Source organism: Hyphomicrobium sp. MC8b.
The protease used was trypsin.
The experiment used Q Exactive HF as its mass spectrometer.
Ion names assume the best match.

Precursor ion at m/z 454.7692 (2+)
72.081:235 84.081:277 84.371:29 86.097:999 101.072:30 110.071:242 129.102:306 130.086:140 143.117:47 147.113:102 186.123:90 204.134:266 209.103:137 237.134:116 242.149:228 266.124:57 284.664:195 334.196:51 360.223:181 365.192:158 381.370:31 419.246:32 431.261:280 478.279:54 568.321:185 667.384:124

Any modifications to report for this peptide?
No.

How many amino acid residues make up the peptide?
The peptide is 10 residues long.

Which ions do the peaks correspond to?
imm(L/I) (86.097), y1-H2O (129.102), y5 (431.261), imm(K-NH3) (84.081), y2 (204.134), imm(H) (110.071), imm(V) (72.081), b3 (242.149), y6++ (284.664), y6 (568.321), y4 (360.223), VHAG internal (365.192), y1-NH3 (130.086), HA internal (209.103), y7 (667.384), VH internal (237.134), y1 (147.113), y2-H2O (186.123), HAG internal (266.124), b5 (478.279), y7++ (334.196), y9++ (419.246), a2 (101.072)

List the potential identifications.
AGIVHAGVGK (0.99)

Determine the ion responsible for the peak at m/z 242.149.
The ion b3 accounts for m/z 242.149: the first 3 residues (AGI), charge 1+.

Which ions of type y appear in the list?
y1, y2, y4, y5, y6, y7 and y9.

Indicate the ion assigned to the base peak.
m/z 86.097 represents imm(L/I), namely the immonium ion of leucine or isoleucine.